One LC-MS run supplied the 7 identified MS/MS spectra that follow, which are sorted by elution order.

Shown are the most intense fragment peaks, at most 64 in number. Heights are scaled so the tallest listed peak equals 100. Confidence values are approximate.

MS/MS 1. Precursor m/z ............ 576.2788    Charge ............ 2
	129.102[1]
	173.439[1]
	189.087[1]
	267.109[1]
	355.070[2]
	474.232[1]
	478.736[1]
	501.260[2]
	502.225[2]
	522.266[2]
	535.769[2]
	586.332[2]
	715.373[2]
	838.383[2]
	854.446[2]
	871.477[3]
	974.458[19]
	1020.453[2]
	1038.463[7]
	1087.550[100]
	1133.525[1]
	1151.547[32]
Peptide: SEREM[+15.9949]RNTL (confidence 90%)
Peaks accounted for:
	129.102[1] (n/a)
	173.439[1] (n/a)
	189.087[1] (a2)
	267.109[1] (n/a)
	355.070[2] (n/a)
	474.232[1] (a4)
	478.736[1] (n/a)
	501.260[2] (n/a)
	502.225[2] (b4)
	522.266[2] (n/a)
	535.769[2] (n/a)
	586.332[2] (y5-64)
	715.373[2] (y6-64)
	838.383[2] (n/a)
	854.446[2] (n/a)
	871.477[3] (y7-64)
	974.458[19] (n/a)
	1020.453[2] (b8)
	1038.463[7] (n/a)
	1087.550[100] (n/a)
	1133.525[1] (n/a)
	1151.547[32] (precursor)

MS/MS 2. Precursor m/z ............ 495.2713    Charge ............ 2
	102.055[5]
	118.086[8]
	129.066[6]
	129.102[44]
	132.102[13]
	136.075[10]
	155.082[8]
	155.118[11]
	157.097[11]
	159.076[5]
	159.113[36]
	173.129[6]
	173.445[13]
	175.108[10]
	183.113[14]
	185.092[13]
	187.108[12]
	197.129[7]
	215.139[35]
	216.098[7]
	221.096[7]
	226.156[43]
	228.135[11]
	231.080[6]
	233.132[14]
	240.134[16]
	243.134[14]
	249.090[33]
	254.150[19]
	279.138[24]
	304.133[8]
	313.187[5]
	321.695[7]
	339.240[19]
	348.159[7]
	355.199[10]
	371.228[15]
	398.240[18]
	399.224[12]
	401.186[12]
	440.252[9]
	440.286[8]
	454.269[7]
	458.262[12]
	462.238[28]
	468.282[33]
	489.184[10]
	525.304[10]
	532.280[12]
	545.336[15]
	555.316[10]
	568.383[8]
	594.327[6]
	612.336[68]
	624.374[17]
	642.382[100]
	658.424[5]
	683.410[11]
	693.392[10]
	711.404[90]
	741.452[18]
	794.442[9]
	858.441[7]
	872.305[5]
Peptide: KEISPGVM[+15.9949]I (confidence 99%)
Peaks accounted for:
	102.055[5] (imm(E))
	118.086[8] (n/a)
	129.066[6] (n/a)
	129.102[44] (n/a)
	132.102[13] (y1)
	136.075[10] (n/a)
	155.082[8] (n/a)
	155.118[11] (n/a)
	157.097[11] (n/a)
	159.076[5] (n/a)
	159.113[36] (n/a)
	173.129[6] (n/a)
	173.445[13] (n/a)
	175.108[10] (n/a)
	183.113[14] (n/a)
	185.092[13] (n/a)
	187.108[12] (n/a)
	197.129[7] (n/a)
	215.139[35] (y2-64)
	216.098[7] (n/a)
	221.096[7] (n/a)
	226.156[43] (n/a)
	228.135[11] (n/a)
	231.080[6] (n/a)
	233.132[14] (n/a)
	240.134[16] (b2-18)
	243.134[14] (n/a)
	249.090[33] (n/a)
	254.150[19] (int PGV)
	279.138[24] (y2)
	304.133[8] (int GVM[+15.9949])
	313.187[5] (n/a)
	321.695[7] (n/a)
	339.240[19] (n/a)
	348.159[7] (n/a)
	355.199[10] (int ISPG)
	371.228[15] (b3)
	398.240[18] (n/a)
	399.224[12] (n/a)
	401.186[12] (int PGVM[+15.9949])
	440.252[9] (b4-18)
	440.286[8] (n/a)
	454.269[7] (n/a)
	458.262[12] (b4)
	462.238[28] (n/a)
	468.282[33] (y5-64)
	489.184[10] (n/a)
	525.304[10] (n/a)
	532.280[12] (y5)
	545.336[15] (n/a)
	555.316[10] (b5)
	568.383[8] (n/a)
	594.327[6] (b6-18)
	612.336[68] (b6)
	624.374[17] (n/a)
	642.382[100] (n/a)
	658.424[5] (n/a)
	683.410[11] (a7)
	693.392[10] (b7-18)
	711.404[90] (b7)
	741.452[18] (n/a)
	794.442[9] (b8-64)
	858.441[7] (b8)
	872.305[5] (n/a)

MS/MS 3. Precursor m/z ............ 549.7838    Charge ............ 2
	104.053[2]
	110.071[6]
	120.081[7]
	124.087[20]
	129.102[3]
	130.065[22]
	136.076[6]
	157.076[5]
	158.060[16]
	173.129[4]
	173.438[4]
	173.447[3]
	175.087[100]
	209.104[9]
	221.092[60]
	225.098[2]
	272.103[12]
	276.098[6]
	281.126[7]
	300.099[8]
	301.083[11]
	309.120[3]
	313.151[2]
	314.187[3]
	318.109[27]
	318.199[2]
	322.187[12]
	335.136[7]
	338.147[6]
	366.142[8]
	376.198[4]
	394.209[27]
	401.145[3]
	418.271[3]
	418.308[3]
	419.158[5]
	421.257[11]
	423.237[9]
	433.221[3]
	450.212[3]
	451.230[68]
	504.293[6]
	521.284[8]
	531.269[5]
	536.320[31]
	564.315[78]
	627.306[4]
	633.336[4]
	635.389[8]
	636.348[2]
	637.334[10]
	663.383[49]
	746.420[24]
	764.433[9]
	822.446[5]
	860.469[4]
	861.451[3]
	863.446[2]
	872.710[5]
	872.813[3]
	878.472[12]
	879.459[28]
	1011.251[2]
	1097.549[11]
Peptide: YGNTLVEFR (confidence 95%)
Peaks accounted for:
	104.053[2] (n/a)
	110.071[6] (n/a)
	120.081[7] (imm(F))
	124.087[20] (n/a)
	129.102[3] (n/a)
	130.065[22] (n/a)
	136.076[6] (imm(Y))
	157.076[5] (n/a)
	158.060[16] (n/a)
	173.129[4] (n/a)
	173.438[4] (n/a)
	173.447[3] (n/a)
	175.087[100] (n/a)
	209.104[9] (n/a)
	221.092[60] (b2)
	225.098[2] (n/a)
	272.103[12] (n/a)
	276.098[6] (n/a)
	281.126[7] (n/a)
	300.099[8] (n/a)
	301.083[11] (n/a)
	309.120[3] (n/a)
	313.151[2] (n/a)
	314.187[3] (n/a)
	318.109[27] (b3-17)
	318.199[2] (n/a)
	322.187[12] (y2)
	335.136[7] (b3)
	338.147[6] (n/a)
	366.142[8] (n/a)
	376.198[4] (n/a)
	394.209[27] (n/a)
	401.145[3] (n/a)
	418.271[3] (n/a)
	418.308[3] (n/a)
	419.158[5] (b4-17)
	421.257[11] (n/a)
	423.237[9] (n/a)
	433.221[3] (y3-18)
	450.212[3] (n/a)
	451.230[68] (y3)
	504.293[6] (n/a)
	521.284[8] (n/a)
	531.269[5] (n/a)
	536.320[31] (n/a)
	564.315[78] (n/a)
	627.306[4] (n/a)
	633.336[4] (n/a)
	635.389[8] (n/a)
	636.348[2] (n/a)
	637.334[10] (n/a)
	663.383[49] (y5)
	746.420[24] (y6-18)
	764.433[9] (y6)
	822.446[5] (n/a)
	860.469[4] (y7-18)
	861.451[3] (y7-17)
	863.446[2] (n/a)
	872.710[5] (n/a)
	872.813[3] (n/a)
	878.472[12] (y7)
	879.459[28] (n/a)
	1011.251[2] (n/a)
	1097.549[11] (n/a)

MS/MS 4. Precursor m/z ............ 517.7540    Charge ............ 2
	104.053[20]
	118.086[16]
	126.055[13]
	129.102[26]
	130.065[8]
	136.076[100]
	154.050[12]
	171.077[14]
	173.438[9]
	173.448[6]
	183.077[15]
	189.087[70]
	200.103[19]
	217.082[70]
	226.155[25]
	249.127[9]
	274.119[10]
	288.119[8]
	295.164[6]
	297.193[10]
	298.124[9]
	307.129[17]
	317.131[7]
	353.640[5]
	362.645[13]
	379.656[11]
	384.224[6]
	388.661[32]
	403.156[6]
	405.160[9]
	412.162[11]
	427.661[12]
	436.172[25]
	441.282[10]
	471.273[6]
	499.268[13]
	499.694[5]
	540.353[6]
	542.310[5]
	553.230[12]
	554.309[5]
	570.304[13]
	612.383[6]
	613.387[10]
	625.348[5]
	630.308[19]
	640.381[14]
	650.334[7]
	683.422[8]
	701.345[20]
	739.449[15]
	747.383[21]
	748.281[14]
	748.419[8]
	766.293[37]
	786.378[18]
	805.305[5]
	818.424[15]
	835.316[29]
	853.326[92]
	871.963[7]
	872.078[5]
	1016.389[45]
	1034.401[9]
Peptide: SEAPKSWMV (confidence 99%)
Peaks accounted for:
	104.053[20] (imm(M))
	118.086[16] (y1)
	126.055[13] (n/a)
	129.102[26] (n/a)
	130.065[8] (n/a)
	136.076[100] (n/a)
	154.050[12] (n/a)
	171.077[14] (n/a)
	173.438[9] (n/a)
	173.448[6] (n/a)
	183.077[15] (n/a)
	189.087[70] (a2)
	200.103[19] (n/a)
	217.082[70] (b2)
	226.155[25] (n/a)
	249.127[9] (y2)
	274.119[10] (n/a)
	288.119[8] (b3)
	295.164[6] (n/a)
	297.193[10] (int APK)
	298.124[9] (n/a)
	307.129[17] (n/a)
	317.131[7] (n/a)
	353.640[5] (n/a)
	362.645[13] (n/a)
	379.656[11] (n/a)
	384.224[6] (int APKS)
	388.661[32] (n/a)
	403.156[6] (n/a)
	405.160[9] (int SWM)
	412.162[11] (n/a)
	427.661[12] (n/a)
	436.172[25] (n/a)
	441.282[10] (n/a)
	471.273[6] (n/a)
	499.268[13] (int PKSW)
	499.694[5] (n/a)
	540.353[6] (n/a)
	542.310[5] (n/a)
	553.230[12] (n/a)
	554.309[5] (n/a)
	570.304[13] (n/a)
	612.383[6] (n/a)
	613.387[10] (n/a)
	625.348[5] (n/a)
	630.308[19] (int PKSWM)
	640.381[14] (n/a)
	650.334[7] (y5)
	683.422[8] (n/a)
	701.345[20] (n/a)
	739.449[15] (n/a)
	747.383[21] (y6)
	748.281[14] (n/a)
	748.419[8] (n/a)
	766.293[37] (n/a)
	786.378[18] (b7)
	805.305[5] (n/a)
	818.424[15] (y7)
	835.316[29] (n/a)
	853.326[92] (n/a)
	871.963[7] (n/a)
	872.078[5] (n/a)
	1016.389[45] (n/a)
	1034.401[9] (n/a)

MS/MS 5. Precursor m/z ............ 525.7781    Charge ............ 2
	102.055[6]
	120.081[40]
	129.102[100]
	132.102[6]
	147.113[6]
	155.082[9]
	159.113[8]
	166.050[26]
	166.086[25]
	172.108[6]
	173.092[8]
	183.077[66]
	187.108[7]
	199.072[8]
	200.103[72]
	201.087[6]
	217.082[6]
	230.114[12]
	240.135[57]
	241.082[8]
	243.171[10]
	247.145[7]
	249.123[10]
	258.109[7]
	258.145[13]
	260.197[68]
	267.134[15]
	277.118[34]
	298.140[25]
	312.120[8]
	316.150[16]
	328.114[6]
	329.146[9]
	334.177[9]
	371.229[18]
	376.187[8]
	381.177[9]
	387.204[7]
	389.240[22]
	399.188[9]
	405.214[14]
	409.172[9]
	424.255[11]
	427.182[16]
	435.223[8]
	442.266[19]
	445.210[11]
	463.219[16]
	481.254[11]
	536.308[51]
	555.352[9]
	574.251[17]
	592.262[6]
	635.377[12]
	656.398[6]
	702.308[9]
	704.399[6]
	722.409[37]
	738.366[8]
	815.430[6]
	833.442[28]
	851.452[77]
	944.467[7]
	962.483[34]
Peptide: AQESVFEKI (confidence 99%)
Peaks accounted for:
	102.055[6] (imm(E))
	120.081[40] (imm(F))
	129.102[100] (n/a)
	132.102[6] (y1)
	147.113[6] (n/a)
	155.082[9] (n/a)
	159.113[8] (int SV-28)
	166.050[26] (n/a)
	166.086[25] (n/a)
	172.108[6] (a2)
	173.092[8] (n/a)
	183.077[66] (b2-17)
	187.108[7] (int SV)
	199.072[8] (int ES-18)
	200.103[72] (b2)
	201.087[6] (n/a)
	217.082[6] (int ES)
	230.114[12] (int QE-28)
	240.135[57] (int EK-18)
	241.082[8] (n/a)
	243.171[10] (y2-17)
	247.145[7] (int VF)
	249.123[10] (int FE-28)
	258.109[7] (int QE)
	258.145[13] (int EK)
	260.197[68] (y2)
	267.134[15] (n/a)
	277.118[34] (int FE)
	298.140[25] (int ESV-18)
	312.120[8] (b3-17)
	316.150[16] (int ESV)
	328.114[6] (n/a)
	329.146[9] (b3)
	334.177[9] (int SVF)
	371.229[18] (y3-18)
	376.187[8] (int VFE)
	381.177[9] (n/a)
	387.204[7] (int FEK-18)
	389.240[22] (y3)
	399.188[9] (n/a)
	405.214[14] (int FEK)
	409.172[9] (n/a)
	424.255[11] (n/a)
	427.182[16] (n/a)
	435.223[8] (n/a)
	442.266[19] (n/a)
	445.210[11] (n/a)
	463.219[16] (int ESVF)
	481.254[11] (y8-18(2+))
	536.308[51] (y4)
	555.352[9] (n/a)
	574.251[17] (n/a)
	592.262[6] (n/a)
	635.377[12] (y5)
	656.398[6] (n/a)
	702.308[9] (n/a)
	704.399[6] (y6-18)
	722.409[37] (y6)
	738.366[8] (n/a)
	815.430[6] (n/a)
	833.442[28] (y7-18)
	851.452[77] (y7)
	944.467[7] (n/a)
	962.483[34] (y8-17)

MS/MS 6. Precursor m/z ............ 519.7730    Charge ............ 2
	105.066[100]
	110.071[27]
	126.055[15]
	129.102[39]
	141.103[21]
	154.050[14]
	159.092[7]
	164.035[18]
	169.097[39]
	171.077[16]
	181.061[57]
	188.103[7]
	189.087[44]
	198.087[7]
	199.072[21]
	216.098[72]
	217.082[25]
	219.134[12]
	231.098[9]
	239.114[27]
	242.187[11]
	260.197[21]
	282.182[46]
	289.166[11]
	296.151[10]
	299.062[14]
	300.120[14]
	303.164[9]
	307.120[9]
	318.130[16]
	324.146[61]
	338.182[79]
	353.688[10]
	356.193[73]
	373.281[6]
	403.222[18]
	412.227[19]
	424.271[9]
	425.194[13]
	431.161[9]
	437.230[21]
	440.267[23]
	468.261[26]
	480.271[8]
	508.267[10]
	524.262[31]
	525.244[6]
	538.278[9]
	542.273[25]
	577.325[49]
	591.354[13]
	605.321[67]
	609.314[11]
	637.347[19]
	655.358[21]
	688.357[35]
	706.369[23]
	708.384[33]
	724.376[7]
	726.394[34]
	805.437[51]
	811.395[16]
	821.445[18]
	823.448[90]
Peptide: SQPALWHTV (confidence 99%)
Peaks accounted for:
	105.066[100] (n/a)
	110.071[27] (imm(H))
	126.055[15] (n/a)
	129.102[39] (n/a)
	141.103[21] (n/a)
	154.050[14] (n/a)
	159.092[7] (imm(W))
	164.035[18] (n/a)
	169.097[39] (n/a)
	171.077[16] (n/a)
	181.061[57] (n/a)
	188.103[7] (a2)
	189.087[44] (n/a)
	198.087[7] (b2-18)
	199.072[21] (b2-17)
	216.098[72] (b2)
	217.082[25] (n/a)
	219.134[12] (y2)
	231.098[9] (n/a)
	239.114[27] (n/a)
	242.187[11] (n/a)
	260.197[21] (n/a)
	282.182[46] (int PAL)
	289.166[11] (n/a)
	296.151[10] (n/a)
	299.062[14] (n/a)
	300.120[14] (n/a)
	303.164[9] (n/a)
	307.120[9] (n/a)
	318.130[16] (n/a)
	324.146[61] (n/a)
	338.182[79] (y3-18)
	353.688[10] (n/a)
	356.193[73] (y3)
	373.281[6] (n/a)
	403.222[18] (y7-18(2+))
	412.227[19] (y7(2+))
	424.271[9] (n/a)
	425.194[13] (int WHT)
	431.161[9] (n/a)
	437.230[21] (int LWH)
	440.267[23] (n/a)
	468.261[26] (int PALW)
	480.271[8] (n/a)
	508.267[10] (int ALWH)
	524.262[31] (y4-18)
	525.244[6] (n/a)
	538.278[9] (int LWHT)
	542.273[25] (y4)
	577.325[49] (n/a)
	591.354[13] (n/a)
	605.321[67] (int PALWH)
	609.314[11] (n/a)
	637.347[19] (y5-18)
	655.358[21] (y5)
	688.357[35] (n/a)
	706.369[23] (int PALWHT)
	708.384[33] (y6-18)
	724.376[7] (n/a)
	726.394[34] (y6)
	805.437[51] (y7-18)
	811.395[16] (n/a)
	821.445[18] (n/a)
	823.448[90] (y7)
Probable co-eluting peptide: SETESMLKI (2+), giving 217.082 = b2 | 260.197 = y2 | 318.130 = b3 | 373.281 = y3 | 591.354 = y5 | 821.445 = y7

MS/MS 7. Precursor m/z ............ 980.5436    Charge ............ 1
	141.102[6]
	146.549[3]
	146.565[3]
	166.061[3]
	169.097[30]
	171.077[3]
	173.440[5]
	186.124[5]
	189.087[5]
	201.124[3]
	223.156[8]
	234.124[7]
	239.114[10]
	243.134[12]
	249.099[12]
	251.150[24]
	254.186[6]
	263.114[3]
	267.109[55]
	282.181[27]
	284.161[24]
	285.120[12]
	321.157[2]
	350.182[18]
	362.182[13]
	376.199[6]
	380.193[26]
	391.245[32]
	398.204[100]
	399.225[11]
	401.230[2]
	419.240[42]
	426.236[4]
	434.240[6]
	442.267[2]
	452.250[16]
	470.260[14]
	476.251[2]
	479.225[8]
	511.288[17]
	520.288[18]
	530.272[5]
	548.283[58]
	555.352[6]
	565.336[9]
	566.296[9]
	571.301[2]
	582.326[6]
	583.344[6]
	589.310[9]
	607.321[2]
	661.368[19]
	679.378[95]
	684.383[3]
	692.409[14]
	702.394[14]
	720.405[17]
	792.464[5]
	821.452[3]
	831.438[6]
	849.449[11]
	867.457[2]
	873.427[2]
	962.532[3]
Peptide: STIPALHEI (confidence 99%)
Peaks accounted for:
	141.102[6] (n/a)
	146.549[3] (n/a)
	146.565[3] (n/a)
	166.061[3] (n/a)
	169.097[30] (n/a)
	171.077[3] (n/a)
	173.440[5] (n/a)
	186.124[5] (n/a)
	189.087[5] (b2)
	201.124[3] (n/a)
	223.156[8] (n/a)
	234.124[7] (n/a)
	239.114[10] (n/a)
	243.134[12] (y2-18)
	249.099[12] (n/a)
	251.150[24] (n/a)
	254.186[6] (n/a)
	263.114[3] (n/a)
	267.109[55] (n/a)
	282.181[27] (int IPA)
	284.161[24] (n/a)
	285.120[12] (n/a)
	321.157[2] (n/a)
	350.182[18] (n/a)
	362.182[13] (n/a)
	376.199[6] (n/a)
	380.193[26] (y3-18)
	391.245[32] (n/a)
	398.204[100] (y3)
	399.225[11] (b4)
	401.230[2] (n/a)
	419.240[42] (int PALH)
	426.236[4] (n/a)
	434.240[6] (n/a)
	442.267[2] (a5)
	452.250[16] (b5-18)
	470.260[14] (b5)
	476.251[2] (n/a)
	479.225[8] (n/a)
	511.288[17] (y4)
	520.288[18] (n/a)
	530.272[5] (n/a)
	548.283[58] (int PALHE)
	555.352[6] (a6)
	565.336[9] (b6-18)
	566.296[9] (n/a)
	571.301[2] (n/a)
	582.326[6] (y5)
	583.344[6] (b6)
	589.310[9] (n/a)
	607.321[2] (n/a)
	661.368[19] (y6-18)
	679.378[95] (y6)
	684.383[3] (n/a)
	692.409[14] (a7)
	702.394[14] (b7-18)
	720.405[17] (b7)
	792.464[5] (y7)
	821.452[3] (a8)
	831.438[6] (b8-18)
	849.449[11] (b8)
	867.457[2] (n/a)
	873.427[2] (n/a)
	962.532[3] (precursor-18)

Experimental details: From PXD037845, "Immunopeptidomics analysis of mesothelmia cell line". The sample was sourced from Homo sapiens. No protease digestion was performed before the peptides were measured. Mass spectrometer used: Orbitrap Fusion.